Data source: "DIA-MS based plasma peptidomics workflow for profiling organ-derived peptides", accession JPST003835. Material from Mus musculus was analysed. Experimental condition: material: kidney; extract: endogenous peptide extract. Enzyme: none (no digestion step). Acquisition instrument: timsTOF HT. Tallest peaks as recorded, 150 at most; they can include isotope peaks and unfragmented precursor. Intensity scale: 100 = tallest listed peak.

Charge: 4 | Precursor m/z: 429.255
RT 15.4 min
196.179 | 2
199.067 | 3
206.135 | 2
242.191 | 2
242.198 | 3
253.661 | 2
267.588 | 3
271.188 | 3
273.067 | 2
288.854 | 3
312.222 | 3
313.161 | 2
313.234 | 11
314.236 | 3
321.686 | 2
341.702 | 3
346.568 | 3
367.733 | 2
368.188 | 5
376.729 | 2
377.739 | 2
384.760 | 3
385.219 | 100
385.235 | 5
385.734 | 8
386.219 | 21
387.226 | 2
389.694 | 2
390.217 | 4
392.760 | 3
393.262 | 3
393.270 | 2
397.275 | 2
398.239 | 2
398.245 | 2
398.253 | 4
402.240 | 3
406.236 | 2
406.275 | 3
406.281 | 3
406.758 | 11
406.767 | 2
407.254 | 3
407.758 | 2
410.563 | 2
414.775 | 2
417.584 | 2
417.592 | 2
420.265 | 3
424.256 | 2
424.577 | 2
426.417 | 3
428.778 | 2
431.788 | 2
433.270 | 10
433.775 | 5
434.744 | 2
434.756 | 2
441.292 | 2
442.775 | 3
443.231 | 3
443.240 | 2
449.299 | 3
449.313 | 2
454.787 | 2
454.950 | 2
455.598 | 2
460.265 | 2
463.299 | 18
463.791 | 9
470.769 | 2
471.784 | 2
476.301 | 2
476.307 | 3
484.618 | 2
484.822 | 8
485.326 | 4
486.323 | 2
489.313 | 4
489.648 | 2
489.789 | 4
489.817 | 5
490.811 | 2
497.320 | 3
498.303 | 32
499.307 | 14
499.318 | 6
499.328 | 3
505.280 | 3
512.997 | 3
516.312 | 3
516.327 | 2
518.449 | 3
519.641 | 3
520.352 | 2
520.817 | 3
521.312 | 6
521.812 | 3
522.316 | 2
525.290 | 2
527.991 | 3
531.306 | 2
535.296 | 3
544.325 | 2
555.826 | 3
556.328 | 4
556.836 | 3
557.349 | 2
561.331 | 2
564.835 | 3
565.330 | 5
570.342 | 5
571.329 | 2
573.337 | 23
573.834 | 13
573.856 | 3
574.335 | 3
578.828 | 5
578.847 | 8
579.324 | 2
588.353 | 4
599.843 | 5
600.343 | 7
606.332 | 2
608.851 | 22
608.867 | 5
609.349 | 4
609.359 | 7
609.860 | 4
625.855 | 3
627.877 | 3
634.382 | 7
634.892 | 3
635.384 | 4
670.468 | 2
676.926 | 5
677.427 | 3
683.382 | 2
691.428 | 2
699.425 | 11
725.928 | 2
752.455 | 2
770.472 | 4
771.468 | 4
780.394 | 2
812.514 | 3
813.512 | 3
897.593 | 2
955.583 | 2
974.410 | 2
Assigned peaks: [(516.312, "y_9 2+"), (573.337, "y_10 2+"), (608.851, "y_11 2+"), (406.236, "y_11 3+"), (385.219, "b_3"), (498.303, "b_4"), (683.382, "b_6"), (470.769, "b_8 2+"), (634.382, "b_11 2+"), (599.843, "y_11-H2O 2+"), (600.343, "y_11-NH3 2+"), (368.188, "b_3-NH3"), (561.331, "b_10-H2O 2+"), (242.198, "a_2"), (386.219, "b_3 13C"), (387.226, "b_3 13C2"), (499.307, "b_4 13C"), (573.834, "y_10 2+ 13C"), (574.335, "y_10 2+ 13C2"), (609.349, "y_11 2+ 13C")]
Possible peptides:
1) RIDIANTRAKKLIDS: confident, 99%
Mods: none; Molecular formula: C73H132N24O23; Monoisotopic mass: 1712.9897 Da; Share of listed intensity explained: 38%; Bond coverage: 6 of 14; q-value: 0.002; Protein: Synaptosomal-associated protein 23 (Snap23, O09044); Species: Mus musculus; Order taken from the database: R1-D3, T7-R8, A9-K11, L12-S15